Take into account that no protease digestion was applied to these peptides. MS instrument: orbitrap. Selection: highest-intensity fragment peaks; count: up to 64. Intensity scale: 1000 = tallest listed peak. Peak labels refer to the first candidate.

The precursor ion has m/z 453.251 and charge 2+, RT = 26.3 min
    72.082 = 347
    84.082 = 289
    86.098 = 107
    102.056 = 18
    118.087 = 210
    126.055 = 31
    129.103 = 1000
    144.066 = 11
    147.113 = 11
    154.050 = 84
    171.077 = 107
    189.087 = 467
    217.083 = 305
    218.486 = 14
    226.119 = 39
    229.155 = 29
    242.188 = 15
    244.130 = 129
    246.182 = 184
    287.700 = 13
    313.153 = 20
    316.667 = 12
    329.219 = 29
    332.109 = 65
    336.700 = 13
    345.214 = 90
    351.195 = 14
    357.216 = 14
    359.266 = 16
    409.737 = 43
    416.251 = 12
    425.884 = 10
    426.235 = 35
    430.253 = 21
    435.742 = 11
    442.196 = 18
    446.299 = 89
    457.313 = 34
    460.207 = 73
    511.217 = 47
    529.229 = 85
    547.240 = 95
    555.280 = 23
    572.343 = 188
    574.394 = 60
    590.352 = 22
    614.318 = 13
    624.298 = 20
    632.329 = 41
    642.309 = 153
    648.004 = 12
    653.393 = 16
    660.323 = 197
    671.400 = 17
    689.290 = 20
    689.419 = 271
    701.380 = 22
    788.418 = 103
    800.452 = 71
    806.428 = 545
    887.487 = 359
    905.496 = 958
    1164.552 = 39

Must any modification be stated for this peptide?
No modifications to list.

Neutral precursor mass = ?
904.487 Da, from (m/z − 1.00728) × 2.

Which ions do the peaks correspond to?
y1+ 118.087
y2+ 246.182
y3+ 359.266
y4+ 446.299
y5+ 574.394
y5++ 287.700
y6+ 689.419
y6++ 345.214
y7++ 409.737
b2+ 217.083
b3+ 332.109
b4+ 460.207
b5+ 547.240
b6+ 660.323
b7+ 788.418
y2-NH3+ 229.155
y6-NH3++ 336.700
y7-H2O+ 800.452
b4-H2O+ 442.196
b5-H2O+ 529.229
b6-H2O+ 642.309
a2+ 189.087
a6+ 632.329
parent+ 905.496
internal IK 242.188
internal DK 244.130
internal KSI 329.219
internal KSIK 457.313
Imm-V 72.082
Imm-K-NH3 84.082
Imm-L/I 86.098
Imm-E 102.056

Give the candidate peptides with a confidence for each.
SEDKSIKV
Match confidence: 99%

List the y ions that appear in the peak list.
y1, y2, y3, y4, y5, y6 and y7.

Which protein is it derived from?
POC1 centriolar protein homolog B (POC1B, Q8TC44), residues 121 to 128.

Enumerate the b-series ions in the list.
b2, b3, b4, b5, b6 and b7.